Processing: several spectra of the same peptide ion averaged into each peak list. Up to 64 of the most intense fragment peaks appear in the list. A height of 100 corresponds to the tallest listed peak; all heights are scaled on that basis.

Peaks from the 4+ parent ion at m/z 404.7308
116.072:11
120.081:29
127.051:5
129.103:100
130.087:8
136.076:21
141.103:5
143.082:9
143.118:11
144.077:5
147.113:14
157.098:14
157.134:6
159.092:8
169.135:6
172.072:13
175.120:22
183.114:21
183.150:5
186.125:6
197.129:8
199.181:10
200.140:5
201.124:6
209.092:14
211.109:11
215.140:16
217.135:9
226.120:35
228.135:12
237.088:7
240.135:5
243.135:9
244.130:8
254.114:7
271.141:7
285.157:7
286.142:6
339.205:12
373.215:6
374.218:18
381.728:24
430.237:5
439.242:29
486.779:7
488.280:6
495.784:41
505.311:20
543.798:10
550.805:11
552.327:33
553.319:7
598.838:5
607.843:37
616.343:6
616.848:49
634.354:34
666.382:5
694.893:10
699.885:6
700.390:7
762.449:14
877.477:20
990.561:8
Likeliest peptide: LNGVELLDKETTRK
Probability: 99%
Chemical formula: C69H122N20O24
Monoisotopic mass: 1614.8941 Da
Explained intensity: 63%
Backbone bonds with an ion: 10 of 13
From protein: LPS-assembly lipoprotein LptE (lptE, P0ADC1)
Species: Escherichia coli
Ions assigned: 129.103: y(1)-H2O, 130.087: y(1)-NH3, 144.077: NG-CO internal, 147.113: y(1), 157.098: GV internal, 172.072: NG internal, 200.140: a(2), 211.109: b(2)-NH3, 215.140: EL-CO internal, 228.135: b(2), 243.135: EL internal, 244.130: DK internal, 271.141: NGV internal, 285.157: b(3), 286.142: GVE internal, 373.215: y(6)-NH3 2+, 381.728: y(6) 2+, 430.237: y(7)-H2O 2+, 439.242: y(7) 2+, 486.779: y(8)-H2O 2+, 488.280: y(4)-NH3, 495.784: y(8) 2+, 505.311: y(4), 552.327: y(9) 2+, 607.843: y(10)-H2O 2+, 616.343: y(5)-H2O, 616.848: y(10) 2+, 634.354: y(5), 666.382: y(11) 2+, 694.893: y(12) 2+, 762.449: y(6), 877.477: y(7), 990.561: y(8)

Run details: The sample was prepared from Escherichia coli. Fragmentation used: HCD.